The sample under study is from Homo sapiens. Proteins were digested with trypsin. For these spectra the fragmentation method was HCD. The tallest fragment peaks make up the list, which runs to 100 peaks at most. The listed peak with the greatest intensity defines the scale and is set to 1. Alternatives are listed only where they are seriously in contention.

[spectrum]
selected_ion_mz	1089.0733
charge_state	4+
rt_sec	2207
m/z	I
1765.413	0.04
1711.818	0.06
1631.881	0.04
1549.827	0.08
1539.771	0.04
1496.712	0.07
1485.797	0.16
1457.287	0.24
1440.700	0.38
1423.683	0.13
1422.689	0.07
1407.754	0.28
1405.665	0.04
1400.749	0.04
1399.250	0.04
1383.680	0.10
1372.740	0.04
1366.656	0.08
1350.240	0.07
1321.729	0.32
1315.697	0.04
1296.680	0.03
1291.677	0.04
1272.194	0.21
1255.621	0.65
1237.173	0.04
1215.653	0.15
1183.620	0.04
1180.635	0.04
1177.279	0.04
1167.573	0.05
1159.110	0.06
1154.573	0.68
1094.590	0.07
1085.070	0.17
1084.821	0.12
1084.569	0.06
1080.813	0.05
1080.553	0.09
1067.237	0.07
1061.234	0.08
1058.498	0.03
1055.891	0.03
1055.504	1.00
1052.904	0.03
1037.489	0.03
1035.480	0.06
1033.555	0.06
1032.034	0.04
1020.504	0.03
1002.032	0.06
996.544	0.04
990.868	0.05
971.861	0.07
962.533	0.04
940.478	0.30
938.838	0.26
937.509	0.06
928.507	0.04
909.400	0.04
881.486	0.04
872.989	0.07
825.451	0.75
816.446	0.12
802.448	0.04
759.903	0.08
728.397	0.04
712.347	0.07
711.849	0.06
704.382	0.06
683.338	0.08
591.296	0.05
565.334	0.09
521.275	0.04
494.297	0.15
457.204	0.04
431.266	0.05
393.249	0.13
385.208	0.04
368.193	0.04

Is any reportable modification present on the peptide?
Yes, it is modified: carbamidomethylation on C5.

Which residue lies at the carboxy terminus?
K (lysine).

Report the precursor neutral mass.
Neutral mass = 4 × (m/z − 1.00728) = 4352.264 Da.

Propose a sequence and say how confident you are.
AVLFC(cam)LSEDKKNIILEEGKEILVGDVGQTVDDPYATFVK
Confidence in the match: high, 99%

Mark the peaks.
[(385.208, "internal LVGD"), (393.249, "y3"), (431.266, "b4"), (494.297, "y4"), (565.334, "y5"), (591.296, "b5"), (683.338, "y12-H2O²⁺"), (704.382, "b6"), (711.849, "y13-H2O²⁺"), (712.347, "y13-NH3²⁺"), (728.397, "y6"), (759.903, "b13²⁺"), (816.446, "b14²⁺"), (825.451, "y7"), (872.989, "b15²⁺"), (881.486, "b23³⁺"), (928.507, "b16-H2O²⁺"), (937.509, "b16²⁺"), (938.838, "b25³⁺"), (940.478, "y8"), (971.861, "b26³⁺"), (990.868, "b27³⁺"), (1002.032, "b17²⁺"), (1033.555, "b28³⁺"), (1035.480, "b9"), (1037.489, "y9-H2O"), (1055.504, "y9"), (1067.237, "b29³⁺"), (1084.569, "p-H2O⁴⁺"), (1084.821, "p-NH3⁴⁺"), (1085.070, "p-NH3⁴⁺ isotope"), (1094.590, "b19²⁺"), (1154.573, "y10"), (1159.110, "b20²⁺"), (1215.653, "b21²⁺"), (1255.621, "y11"), (1272.194, "b22²⁺"), (1291.677, "b11"), (1321.729, "b23²⁺"), (1350.240, "b24²⁺"), (1366.656, "y12-NH3"), (1383.680, "y12"), (1399.250, "b25-NH3²⁺"), (1407.754, "b25²⁺"), (1422.689, "y13-H2O"), (1423.683, "y13-NH3"), (1440.700, "y13"), (1457.287, "b26²⁺"), (1485.797, "b27²⁺"), (1539.771, "y14"), (1549.827, "b28²⁺"), (1631.881, "b14"), (1711.818, "y16")]

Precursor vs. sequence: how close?
theoretical_mz=1089.0698; error=+3.2 ppm.